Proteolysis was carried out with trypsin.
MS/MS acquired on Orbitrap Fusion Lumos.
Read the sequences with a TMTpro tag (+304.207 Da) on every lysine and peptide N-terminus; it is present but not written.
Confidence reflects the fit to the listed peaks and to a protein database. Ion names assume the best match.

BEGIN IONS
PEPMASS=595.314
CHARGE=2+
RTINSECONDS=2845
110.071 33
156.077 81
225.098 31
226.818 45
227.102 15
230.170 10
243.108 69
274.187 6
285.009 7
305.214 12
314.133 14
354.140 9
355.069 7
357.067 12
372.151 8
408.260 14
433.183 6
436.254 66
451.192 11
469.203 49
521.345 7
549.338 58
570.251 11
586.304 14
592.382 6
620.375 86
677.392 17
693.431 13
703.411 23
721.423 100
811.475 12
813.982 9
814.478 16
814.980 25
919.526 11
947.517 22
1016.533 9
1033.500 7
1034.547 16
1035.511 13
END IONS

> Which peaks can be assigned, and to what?
156.077 → y1
243.108 → y2
372.151 → y3
469.203 → y4
570.251 → y5
436.254 → b1
549.338 → b2
620.375 → b3
721.423 → b4
947.517 → b6
1034.547 → b7
225.098 → y2-H2O
354.140 → y3-H2O
451.192 → y4-H2O
703.411 → b4-H2O
1016.533 → b7-H2O
408.260 → a1
521.345 → a2
592.382 → a3
693.431 → a4
919.526 → a6
586.304 → precursor-H2O(2+)
227.102 → int PE
314.133 → int PES
110.071 → imm H
305.214 → cleaved tag

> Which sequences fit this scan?
MIATPESH (prob. 0.99)

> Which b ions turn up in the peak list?
b1, b2, b3, b4, b6 and b7.